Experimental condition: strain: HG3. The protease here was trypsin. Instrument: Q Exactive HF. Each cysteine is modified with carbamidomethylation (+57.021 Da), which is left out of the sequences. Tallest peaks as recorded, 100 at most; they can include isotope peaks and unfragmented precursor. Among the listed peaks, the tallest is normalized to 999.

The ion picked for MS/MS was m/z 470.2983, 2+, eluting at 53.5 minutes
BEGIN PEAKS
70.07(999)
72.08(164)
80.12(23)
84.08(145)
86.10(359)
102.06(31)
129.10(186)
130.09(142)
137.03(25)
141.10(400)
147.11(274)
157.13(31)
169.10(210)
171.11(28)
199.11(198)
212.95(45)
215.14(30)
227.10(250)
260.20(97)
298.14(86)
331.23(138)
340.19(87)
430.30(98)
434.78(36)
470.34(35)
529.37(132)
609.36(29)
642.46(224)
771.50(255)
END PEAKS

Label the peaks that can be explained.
[(70.07, "P immonium"), (141.10, "a2"), (86.10, "L/I immonium"), (147.11, "y1"), (771.50, "y7"), (227.10, "int. PE"), (642.46, "y6"), (169.10, "b2"), (199.11, "int. PE-CO"), (129.10, "y1-H2O"), (72.08, "V immonium"), (84.08, "K-NH3 immonium"), (130.09, "y1-NH3"), (331.23, "y3"), (529.37, "y5"), (430.30, "y4"), (260.20, "y2"), (340.19, "int. PEL"), (298.14, "b3"), (434.78, "y8++"), (102.06, "E immonium"), (609.36, "b6"), (171.11, "int. VA")]

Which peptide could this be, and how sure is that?
APELVVALK
Reliability: 0.99

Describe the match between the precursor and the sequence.
Calculation gives m/z 470.2973, hence an error of +2.1 ppm.